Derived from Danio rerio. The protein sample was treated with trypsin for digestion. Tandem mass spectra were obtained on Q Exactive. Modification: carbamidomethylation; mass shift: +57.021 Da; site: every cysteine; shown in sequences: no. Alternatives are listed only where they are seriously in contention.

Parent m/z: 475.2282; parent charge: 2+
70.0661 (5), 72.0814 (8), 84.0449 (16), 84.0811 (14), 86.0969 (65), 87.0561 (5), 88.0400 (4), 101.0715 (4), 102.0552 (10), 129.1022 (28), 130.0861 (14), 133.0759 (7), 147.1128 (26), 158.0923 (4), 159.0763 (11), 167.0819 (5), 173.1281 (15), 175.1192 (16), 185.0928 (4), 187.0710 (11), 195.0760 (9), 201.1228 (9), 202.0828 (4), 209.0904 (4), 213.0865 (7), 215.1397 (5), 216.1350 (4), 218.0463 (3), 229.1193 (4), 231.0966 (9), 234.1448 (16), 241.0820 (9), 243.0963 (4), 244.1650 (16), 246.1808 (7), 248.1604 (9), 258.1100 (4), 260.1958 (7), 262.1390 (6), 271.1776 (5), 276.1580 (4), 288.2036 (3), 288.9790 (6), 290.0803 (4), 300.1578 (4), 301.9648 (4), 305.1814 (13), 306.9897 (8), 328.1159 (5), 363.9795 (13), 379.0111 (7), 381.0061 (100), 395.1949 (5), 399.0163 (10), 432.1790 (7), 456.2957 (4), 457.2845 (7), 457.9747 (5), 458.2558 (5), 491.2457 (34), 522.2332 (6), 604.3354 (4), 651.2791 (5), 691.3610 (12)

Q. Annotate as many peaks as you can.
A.
ion	m/z
Imm-E-H2O	84.04
Imm-K-NH3	84.08
Imm-L/I	86.10
a1	102.06
y1-H2O	129.10
y1-NH3	130.09
y1	147.11
y2-H2O	216.14
a2	231.10
y2	234.14
b2-H2O	241.08
int. GEA	258.11
int. LGE	300.16
y3	305.18
b3-H2O	328.12
y5	491.25
y6	604.34
y7	691.36

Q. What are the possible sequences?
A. {"EESLGEASK": 0.99}